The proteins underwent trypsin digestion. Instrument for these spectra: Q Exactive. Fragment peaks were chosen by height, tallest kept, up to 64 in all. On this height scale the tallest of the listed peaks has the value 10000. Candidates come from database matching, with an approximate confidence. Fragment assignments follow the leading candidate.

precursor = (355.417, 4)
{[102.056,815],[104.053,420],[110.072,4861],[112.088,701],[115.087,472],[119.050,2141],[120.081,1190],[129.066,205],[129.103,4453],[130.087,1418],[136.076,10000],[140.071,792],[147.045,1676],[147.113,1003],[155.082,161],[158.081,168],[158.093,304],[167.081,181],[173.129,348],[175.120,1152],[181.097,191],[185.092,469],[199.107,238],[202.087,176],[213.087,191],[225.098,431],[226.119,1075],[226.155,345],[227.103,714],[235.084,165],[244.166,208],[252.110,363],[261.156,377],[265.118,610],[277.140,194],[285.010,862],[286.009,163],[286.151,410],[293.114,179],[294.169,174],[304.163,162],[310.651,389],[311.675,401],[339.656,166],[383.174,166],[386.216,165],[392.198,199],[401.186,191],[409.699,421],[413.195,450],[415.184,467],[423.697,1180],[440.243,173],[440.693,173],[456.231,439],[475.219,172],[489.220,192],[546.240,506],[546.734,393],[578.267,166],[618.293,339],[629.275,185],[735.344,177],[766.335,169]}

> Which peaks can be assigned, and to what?
136.076 is imm Y, 110.072 is imm H, 129.103 is y1-H2O, 130.087 is y1-NH3, 147.113 is y1, 102.056 is imm E, 227.103 is int. PE, 112.088 is imm R-NH3, 265.118 is a2, 456.231 is y7++, 104.053 is imm M, 261.156 is y2, 252.110 is int. NH, 618.293 is y5, 199.107 is int. PE-CO, 392.198 is y3, 401.186 is b6++, 293.114 is b2, 294.169 is int. HR

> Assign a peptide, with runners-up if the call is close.
YETNHRPEMNK [high]

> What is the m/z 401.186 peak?
Ion: b6++. m/z: 401.186. Corresponds to the first 6 residues (YETNHR), charge 2+.

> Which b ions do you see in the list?
b2 and b6.

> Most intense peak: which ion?
m/z 136.076, ion imm Y, the immonium ion of tyrosine.

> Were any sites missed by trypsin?
Count: 0.